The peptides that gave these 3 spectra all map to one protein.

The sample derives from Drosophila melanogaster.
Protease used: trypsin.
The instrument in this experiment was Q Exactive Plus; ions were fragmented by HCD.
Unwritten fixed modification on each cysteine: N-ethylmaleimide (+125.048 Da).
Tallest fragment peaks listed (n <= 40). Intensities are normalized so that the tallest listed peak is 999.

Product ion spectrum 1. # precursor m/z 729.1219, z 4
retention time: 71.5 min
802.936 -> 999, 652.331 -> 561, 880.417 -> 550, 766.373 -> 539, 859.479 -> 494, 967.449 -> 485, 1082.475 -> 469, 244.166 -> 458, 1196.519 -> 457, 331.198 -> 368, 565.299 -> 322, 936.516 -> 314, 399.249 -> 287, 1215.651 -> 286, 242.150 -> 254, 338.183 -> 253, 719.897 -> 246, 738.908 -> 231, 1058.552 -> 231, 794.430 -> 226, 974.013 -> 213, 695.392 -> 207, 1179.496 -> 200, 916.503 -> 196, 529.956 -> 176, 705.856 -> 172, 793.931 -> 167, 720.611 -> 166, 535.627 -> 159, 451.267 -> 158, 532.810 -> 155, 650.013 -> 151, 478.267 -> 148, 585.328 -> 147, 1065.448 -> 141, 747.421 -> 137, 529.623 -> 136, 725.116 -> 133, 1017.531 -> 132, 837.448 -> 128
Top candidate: LSHIKEEVKPDISQLNDSNNSSFSPK (99%)
Fragment annotation:
QL internal 242.150
y2 244.166
y3 331.198
b3 338.183
b4 451.267
y4 478.267
b9(2+) 532.810
b14(3+) 535.627
y5 565.299
y6 652.331
b12(2+) 695.392
b13(2+) 738.908
y7 766.373
b14-18(2+) 793.931
b14-17(2+) 794.430
b14(2+) 802.936
b7 837.448
b15(2+) 859.479
y8 880.417
b16(2+) 916.503
b8 936.516
y9 967.449
b17(2+) 974.013
b18(2+) 1017.531
y10-17 1065.448
y10 1082.475
y11-17 1179.496
y11 1196.519

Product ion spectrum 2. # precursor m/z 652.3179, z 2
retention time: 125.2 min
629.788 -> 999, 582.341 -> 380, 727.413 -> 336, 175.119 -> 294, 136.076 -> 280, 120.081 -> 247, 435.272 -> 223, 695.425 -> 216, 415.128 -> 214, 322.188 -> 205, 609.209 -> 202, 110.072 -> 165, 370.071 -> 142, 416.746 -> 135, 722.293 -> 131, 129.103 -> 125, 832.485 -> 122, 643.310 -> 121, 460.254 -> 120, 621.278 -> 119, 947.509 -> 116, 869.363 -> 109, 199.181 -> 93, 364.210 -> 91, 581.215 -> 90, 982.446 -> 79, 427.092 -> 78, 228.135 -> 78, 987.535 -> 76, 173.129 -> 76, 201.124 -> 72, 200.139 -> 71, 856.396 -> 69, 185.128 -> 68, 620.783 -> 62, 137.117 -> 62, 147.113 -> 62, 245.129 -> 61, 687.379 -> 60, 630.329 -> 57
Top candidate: CQDHLFLFR (99%)
Fragment annotation:
Imm-H 110.072
Imm-F 120.081
y1 175.119
y2 322.188
y6(2+) 416.746
y3 435.272
a4 581.215
y4 582.341
b4 609.209
p-18(2+) 643.310
y5 695.425
b5 722.293
y6 832.485
b6 869.363
y7 947.509
b7 982.446

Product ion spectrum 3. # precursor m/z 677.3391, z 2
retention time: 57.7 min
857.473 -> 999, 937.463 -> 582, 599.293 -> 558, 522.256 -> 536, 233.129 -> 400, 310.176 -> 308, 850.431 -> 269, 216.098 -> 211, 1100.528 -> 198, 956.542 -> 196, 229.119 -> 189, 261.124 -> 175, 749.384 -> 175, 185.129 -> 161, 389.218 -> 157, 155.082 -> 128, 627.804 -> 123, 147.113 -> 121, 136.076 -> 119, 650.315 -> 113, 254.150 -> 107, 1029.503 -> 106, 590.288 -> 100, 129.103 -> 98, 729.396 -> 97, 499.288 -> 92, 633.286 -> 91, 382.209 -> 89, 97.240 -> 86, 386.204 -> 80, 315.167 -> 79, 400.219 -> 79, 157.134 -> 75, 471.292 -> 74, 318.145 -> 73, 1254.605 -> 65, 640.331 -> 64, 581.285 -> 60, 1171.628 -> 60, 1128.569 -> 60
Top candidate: VGPYSTVQPDYK (99%)
Fragment annotation:
a2 129.103
Imm-Y 136.076
y1 147.113
GP internal 155.082
PY-28 internal 233.129
b3 254.150
PY internal 261.124
y2 310.176
GPY internal 318.145
y4 522.256
y10-18(2+) 590.288
y10(2+) 599.293
y11(2+) 627.804
y5-17 633.286
y5 650.315
y6 749.384
y7 850.431
y8 937.463
y9 1100.528
y11 1254.605

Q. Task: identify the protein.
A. Protein ultraspiracle (usp, P20153).

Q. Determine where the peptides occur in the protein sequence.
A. LSHIKEEVKPDISQLNDSNNSSFSPK (12-37), VGPYSTVQPDYK (264-275), CQDHLFLFR (472-480).

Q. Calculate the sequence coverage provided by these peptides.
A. Sequence coverage is 9% (47 of 508 residues).